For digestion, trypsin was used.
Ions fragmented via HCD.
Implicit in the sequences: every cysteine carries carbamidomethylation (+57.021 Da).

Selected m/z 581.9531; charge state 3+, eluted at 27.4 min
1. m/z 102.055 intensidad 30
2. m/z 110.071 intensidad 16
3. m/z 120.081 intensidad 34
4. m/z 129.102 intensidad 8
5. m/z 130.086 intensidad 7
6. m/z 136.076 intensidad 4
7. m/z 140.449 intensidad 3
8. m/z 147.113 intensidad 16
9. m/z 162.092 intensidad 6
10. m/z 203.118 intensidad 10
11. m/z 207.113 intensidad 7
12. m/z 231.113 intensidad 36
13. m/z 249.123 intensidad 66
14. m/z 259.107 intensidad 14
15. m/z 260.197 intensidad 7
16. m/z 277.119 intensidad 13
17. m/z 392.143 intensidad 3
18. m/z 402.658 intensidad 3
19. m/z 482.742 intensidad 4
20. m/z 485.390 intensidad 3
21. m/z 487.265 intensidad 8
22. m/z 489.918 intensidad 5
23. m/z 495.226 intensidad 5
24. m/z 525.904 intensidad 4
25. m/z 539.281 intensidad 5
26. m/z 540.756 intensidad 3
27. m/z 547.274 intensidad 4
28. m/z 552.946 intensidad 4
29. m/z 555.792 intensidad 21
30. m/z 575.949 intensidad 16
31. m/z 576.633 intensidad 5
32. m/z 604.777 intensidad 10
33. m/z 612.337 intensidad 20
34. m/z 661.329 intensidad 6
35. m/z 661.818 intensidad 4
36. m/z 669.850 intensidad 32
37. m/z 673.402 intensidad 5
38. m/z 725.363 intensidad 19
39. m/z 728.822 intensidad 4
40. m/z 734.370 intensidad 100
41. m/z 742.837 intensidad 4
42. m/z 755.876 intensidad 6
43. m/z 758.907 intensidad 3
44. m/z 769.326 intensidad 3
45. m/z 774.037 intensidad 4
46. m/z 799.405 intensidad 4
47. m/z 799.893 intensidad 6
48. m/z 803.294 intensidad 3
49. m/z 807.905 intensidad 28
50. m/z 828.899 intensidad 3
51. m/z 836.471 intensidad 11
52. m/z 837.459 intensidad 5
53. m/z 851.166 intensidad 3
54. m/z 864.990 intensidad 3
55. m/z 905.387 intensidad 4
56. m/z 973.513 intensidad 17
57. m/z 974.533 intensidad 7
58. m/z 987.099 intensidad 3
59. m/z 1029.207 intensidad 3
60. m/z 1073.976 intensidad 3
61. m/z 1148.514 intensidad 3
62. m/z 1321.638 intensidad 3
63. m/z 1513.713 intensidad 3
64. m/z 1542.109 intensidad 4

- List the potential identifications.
  (ac)-SFEDIHHYREQIK
Reliability: confident, 99%

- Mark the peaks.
    102.055 a1
  110.071 immonium H
  120.081 immonium F
  129.102 y1-H2O
  130.086 y1-NH3
  136.076 immonium Y
  147.113 y1
  249.123 a2
  259.107 b2-H2O
  260.197 y2
  277.119 b2
  392.143 int. FED
  487.265 y7++
  489.918 y11+++
  547.274 y8-NH3++
  555.792 y8++
  575.949 precursor-H2O+++
  612.337 y9++
  661.329 y10-NH3++
  669.850 y10++
  673.402 y5
  725.363 y11-H2O++
  734.370 y11++
  742.837 b11++
  807.905 y12++
  836.471 y6
  973.513 y7